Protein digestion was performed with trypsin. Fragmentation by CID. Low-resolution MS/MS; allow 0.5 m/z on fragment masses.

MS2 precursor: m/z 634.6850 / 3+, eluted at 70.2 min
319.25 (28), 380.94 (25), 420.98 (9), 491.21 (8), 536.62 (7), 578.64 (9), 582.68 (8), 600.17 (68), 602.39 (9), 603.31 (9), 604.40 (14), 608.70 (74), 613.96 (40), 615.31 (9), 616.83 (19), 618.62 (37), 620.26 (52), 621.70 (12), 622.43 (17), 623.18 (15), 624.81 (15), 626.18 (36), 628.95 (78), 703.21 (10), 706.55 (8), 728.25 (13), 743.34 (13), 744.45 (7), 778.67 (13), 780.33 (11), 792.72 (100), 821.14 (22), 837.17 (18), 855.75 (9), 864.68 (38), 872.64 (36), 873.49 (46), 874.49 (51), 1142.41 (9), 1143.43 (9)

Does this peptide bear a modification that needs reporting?
Yep: a TMT 6/10/11-plex tag on the N-terminus.

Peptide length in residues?
Number of residues: 15.

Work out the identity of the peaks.
y3 +GSR 319.25, y7 703.21, y11 1142.41, y13++ +LR 706.55, y14++ +F 780.33, b2 +(tmt)-NF 491.21, b3 +L 604.40, b4++ +R 380.94, b7++ +PLT 536.62, b8++ +Q 600.17, b11++ +APS 728.25, b12++ +E 792.72, b13++ +G 821.14, b14++ +S 864.68, y6-NH3 615.31, b14-H2O++ 855.75, precursor-H2O+++ 628.95

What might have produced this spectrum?
1. (tmt)-NFLRPLTQAPSEGSR (99%)

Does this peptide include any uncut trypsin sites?
No, none.

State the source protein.
DENN domain-containing protein 4B (Dennd4b, Q3U1Y4), residues 583 to 597.

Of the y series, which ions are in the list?
y3, y7, y11, y13 and y14.

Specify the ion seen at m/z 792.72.
Peak m/z 792.72 -> b12++: the first 12 residues (NFLRPLTQAPSE), charge 2+.